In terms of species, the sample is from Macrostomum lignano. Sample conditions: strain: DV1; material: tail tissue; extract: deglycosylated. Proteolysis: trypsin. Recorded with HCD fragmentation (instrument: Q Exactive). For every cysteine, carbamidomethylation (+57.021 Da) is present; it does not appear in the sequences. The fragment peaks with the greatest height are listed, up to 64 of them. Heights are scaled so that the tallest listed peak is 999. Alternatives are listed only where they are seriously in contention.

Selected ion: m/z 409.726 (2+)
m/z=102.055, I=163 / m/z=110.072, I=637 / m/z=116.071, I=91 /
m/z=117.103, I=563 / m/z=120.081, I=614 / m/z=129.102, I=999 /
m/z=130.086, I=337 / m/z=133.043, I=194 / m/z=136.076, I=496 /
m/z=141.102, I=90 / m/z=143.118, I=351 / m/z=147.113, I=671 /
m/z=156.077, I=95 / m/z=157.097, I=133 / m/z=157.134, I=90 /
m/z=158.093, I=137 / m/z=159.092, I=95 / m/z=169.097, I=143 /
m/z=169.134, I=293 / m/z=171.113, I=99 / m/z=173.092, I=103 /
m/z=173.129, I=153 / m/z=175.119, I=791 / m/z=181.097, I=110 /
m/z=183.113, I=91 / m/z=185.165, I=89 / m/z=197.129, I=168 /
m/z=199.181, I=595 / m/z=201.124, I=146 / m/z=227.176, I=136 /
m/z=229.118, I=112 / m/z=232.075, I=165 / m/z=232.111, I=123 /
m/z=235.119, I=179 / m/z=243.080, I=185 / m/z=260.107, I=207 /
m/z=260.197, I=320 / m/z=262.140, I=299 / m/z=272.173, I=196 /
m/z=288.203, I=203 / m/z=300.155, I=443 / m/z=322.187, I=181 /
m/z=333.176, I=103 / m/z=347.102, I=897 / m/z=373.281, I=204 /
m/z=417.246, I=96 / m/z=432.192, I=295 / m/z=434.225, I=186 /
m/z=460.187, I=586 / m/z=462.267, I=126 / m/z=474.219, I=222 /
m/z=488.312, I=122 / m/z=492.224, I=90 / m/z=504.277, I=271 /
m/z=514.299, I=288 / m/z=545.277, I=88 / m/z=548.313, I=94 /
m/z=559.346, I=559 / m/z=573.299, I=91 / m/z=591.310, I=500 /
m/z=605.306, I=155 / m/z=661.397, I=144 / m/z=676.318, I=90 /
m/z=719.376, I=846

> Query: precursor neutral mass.
From (m/z − 1.00728) × 2 we get 817.437 Da.

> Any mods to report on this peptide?
Modifications to report: none.

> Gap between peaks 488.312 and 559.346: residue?
The separation is 71.034, consistent with alanine (A) at residue mass 71.037.

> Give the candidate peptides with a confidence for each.
VCADLIK (0.99)

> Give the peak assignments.
129.10 (y1-H2O+) | 130.09 (y1-NH3+) | 133.04 (Imm-C(cam)) | 147.11 (y1+) | 232.11 (a2+) | 260.11 (b2+) | 260.20 (y2+) | 373.28 (y3+) | 488.31 (y4+) | 559.35 (y5+) | 719.38 (y6+)

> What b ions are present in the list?
b2.

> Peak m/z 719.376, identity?
The ion observed at m/z 719.376 is y6+. It represents the last 6 residues (CADLIK), charge 1+.

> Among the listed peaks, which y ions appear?
y1, y2, y3, y4, y5 and y6.

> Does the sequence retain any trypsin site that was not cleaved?
There are none.